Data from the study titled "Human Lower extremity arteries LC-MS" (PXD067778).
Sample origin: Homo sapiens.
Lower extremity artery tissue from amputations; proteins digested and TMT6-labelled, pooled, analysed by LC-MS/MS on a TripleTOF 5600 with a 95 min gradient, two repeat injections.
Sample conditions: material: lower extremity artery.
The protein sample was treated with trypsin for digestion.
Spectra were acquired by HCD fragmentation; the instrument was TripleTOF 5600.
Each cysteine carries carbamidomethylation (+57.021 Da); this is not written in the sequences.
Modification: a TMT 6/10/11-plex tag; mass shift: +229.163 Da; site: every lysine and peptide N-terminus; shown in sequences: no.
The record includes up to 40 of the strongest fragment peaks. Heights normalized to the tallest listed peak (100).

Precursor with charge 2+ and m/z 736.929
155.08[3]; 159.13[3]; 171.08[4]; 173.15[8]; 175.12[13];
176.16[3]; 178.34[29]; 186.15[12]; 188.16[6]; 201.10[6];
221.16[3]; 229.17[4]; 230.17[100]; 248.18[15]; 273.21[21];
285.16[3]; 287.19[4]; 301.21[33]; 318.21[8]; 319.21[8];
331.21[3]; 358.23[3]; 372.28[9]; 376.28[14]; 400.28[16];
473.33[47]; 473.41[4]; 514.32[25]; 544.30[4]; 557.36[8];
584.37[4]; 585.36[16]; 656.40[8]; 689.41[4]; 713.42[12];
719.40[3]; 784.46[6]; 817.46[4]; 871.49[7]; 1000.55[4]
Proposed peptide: AVNAAGASEPK (99%)
Elemental formula: C58[13C]8H111N15[15N]2O20 | Calculated mass: 1471.8400 Da | Backbone bonds with an ion: 10 of 10 | Neutral mass: 1471.843 Da
Peaks accounted for:
y1 376.28
y2 473.33
y4 689.41
y6 817.46
b1 301.21
b2 400.28
b3 514.32
b4 585.36
b5 656.40
b6 713.42
b7 784.46
b8 871.49
y3-H2O 584.37
a1 273.21
a2 372.28
a4 557.36
int(VNA) 285.16
whole tag 230.17